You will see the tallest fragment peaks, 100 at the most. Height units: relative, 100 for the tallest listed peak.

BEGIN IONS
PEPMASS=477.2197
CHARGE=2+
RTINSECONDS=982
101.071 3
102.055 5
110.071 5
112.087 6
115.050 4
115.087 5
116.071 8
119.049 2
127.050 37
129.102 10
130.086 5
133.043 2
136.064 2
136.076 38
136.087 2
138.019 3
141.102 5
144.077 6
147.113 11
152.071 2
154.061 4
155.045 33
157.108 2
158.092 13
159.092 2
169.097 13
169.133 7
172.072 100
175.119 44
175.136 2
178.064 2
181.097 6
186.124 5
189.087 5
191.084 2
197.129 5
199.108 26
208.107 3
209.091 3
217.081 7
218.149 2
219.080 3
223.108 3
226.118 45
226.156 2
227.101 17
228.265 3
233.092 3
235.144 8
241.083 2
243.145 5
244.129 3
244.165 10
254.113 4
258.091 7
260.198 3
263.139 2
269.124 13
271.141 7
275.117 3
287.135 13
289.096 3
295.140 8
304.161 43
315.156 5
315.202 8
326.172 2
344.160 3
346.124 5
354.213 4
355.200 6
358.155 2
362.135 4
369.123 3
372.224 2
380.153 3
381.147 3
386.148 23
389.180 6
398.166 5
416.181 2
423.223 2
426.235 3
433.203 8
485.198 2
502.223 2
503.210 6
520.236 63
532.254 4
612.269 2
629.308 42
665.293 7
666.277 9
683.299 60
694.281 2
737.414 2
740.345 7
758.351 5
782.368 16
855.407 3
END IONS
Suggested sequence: GNVYSEER
Confidence in the match: secure, 99%
Mods: none; Elemental formula: C39H60N12O16; Calculated monoisotopic mass: 952.4250 Da; Error: -0.2 ppm; Share of listed intensity explained: 53%; Bonds covered: 6 of 7; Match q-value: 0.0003; Neutral mass: 952.425 Da; Order not fixed by the main ion series: G1-N2
Peak assignments: imm E 102.06 | imm R-NH3 112.09 | imm Y 136.08 | a2 144.08 | b2-H2O 154.06 | b2-NH3 155.05 | y1-H2O 157.11 | y1-NH3 158.09 | b2 172.07 | y1 175.12 | int SE-CO 189.09 | int SE 217.08 | int VY-CO 235.14 | a3 243.15 | b3-NH3 254.11 | int VY 263.14 | b3 271.14 | y2-NH3 287.14 | y2 304.16 | int SEE 346.12 | y3-NH3 416.18 | y3 433.20 | y4-H2O 502.22 | y4-NH3 503.21 | y4 520.24 | y5-H2O 665.29 | y5-NH3 666.28 | y5 683.30 | y6 782.37

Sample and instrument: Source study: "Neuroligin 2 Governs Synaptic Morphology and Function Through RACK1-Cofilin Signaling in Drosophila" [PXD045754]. Organism(s): Drosophila melanogaster. The study asks how Drosophila Neuroligin 2 (DNlg2) controls F-actin assembly at the neuromuscular junction. Mass spectrometry was used to find DNlg2-interacting proteins. One experiment used GFP-Trap pull-down of EGFP-tagged DNlg2 against a GFP-only control. The other used GST pull-downs of the extracellular and intracellular DNlg2 fragments incubated with adult fly head lysate. The sample: extract: affinity pull-down. The protease used was trypsin. These are HCD spectra acquired on Q Exactive.